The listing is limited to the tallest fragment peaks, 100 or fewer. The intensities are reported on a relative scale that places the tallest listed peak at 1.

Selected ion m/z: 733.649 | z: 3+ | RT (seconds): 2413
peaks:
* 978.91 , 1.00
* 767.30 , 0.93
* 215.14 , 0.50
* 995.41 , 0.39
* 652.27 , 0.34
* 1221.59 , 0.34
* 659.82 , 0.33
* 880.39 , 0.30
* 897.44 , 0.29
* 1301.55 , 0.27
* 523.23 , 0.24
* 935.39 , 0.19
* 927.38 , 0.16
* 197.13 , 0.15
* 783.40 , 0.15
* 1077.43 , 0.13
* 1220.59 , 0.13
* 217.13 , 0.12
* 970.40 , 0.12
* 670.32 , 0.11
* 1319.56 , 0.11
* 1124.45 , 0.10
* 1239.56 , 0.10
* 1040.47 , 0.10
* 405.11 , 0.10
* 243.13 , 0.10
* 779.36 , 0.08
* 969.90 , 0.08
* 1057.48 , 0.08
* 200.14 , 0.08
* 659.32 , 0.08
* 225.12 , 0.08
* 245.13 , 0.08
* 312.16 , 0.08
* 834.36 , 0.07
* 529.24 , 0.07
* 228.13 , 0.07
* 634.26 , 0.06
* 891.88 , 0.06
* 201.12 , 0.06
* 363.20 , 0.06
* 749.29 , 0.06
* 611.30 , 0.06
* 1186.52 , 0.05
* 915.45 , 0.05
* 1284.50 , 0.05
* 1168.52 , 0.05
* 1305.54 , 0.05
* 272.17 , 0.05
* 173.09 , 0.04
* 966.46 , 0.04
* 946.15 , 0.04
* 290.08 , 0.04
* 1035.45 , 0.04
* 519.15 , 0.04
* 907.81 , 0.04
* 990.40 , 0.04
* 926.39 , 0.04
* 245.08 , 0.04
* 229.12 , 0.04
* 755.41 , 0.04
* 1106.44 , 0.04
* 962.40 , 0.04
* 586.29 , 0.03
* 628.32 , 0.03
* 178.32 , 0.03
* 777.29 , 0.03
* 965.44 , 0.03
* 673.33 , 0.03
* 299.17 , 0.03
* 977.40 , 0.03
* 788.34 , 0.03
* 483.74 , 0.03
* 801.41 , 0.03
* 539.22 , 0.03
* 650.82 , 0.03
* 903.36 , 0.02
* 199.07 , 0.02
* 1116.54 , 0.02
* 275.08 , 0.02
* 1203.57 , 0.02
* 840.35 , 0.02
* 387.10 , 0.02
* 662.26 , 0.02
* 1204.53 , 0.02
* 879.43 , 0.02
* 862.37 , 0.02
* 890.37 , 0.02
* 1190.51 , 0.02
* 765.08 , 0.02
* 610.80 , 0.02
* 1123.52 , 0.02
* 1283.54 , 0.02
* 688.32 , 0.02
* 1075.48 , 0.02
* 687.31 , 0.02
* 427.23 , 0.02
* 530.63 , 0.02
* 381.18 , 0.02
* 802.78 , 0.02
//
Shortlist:
1. ELSSDRLNC(cam)EDIDEC(cam)RTS | 0.99
Calculated mass: 2197.9216 Da
Explained intensity: 69%
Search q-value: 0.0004
Protein: EGF-containing fibulin-like extracellular matrix protein 1 (EFEMP1, Q12805)
Taxon: Homo sapiens
Precursor neutral mass: 2197.925 Da
Termini: one end was not made by the enzyme
Annotated peaks: 363.20 [y3] | 523.23 [y4] | 652.27 [y5] | 767.30 [y6] | 880.39 [y7] | 995.41 [y8] | 1124.45 [y9] | 834.36 [y13^2] | 891.88 [y14^2] | 935.39 [y15^2] | 978.91 [y16^2] | 1035.45 [y17^2] | 243.13 [b2] | 688.32 [b6] | 801.41 [b7] | 915.45 [b8] | 1075.48 [b9] | 1204.53 [b10] | 1319.56 [b11] | 634.26 [y5-H2O] | 749.29 [y6-H2O] | 862.37 [y7-H2O] | 977.40 [y8-H2O] | 1106.44 [y9-H2O] | 926.39 [y15-H2O^2] | 969.90 [y16-H2O^2] | 970.40 [y16-NH3^2] | 225.12 [b2-H2O] | 312.16 [b3-H2O] | 670.32 [b6-H2O] | 783.40 [b7-H2O] | 897.44 [b8-H2O] | 1057.48 [b9-H2O] | 529.24 [b9-H2O^2] | 1186.52 [b10-H2O] | 1301.55 [b11-H2O] | 215.14 [a2] | 200.14 [LN-CO internal] | 201.12 [LS internal] | 228.13 [LN internal] | 229.12 [DI internal] | 245.08 [ED internal] | 275.08 [NC(cam) internal] | 290.08 [C(cam)E internal] | 387.10 [C(cam)ED-H2O internal] | 405.11 [C(cam)ED internal] | 519.15 [NC(cam)ED internal]

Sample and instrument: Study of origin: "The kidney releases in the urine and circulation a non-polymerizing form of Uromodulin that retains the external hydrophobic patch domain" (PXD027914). Sample: Homo sapiens. Protease: chymotrypsin. Peptide fragmentation: HCD.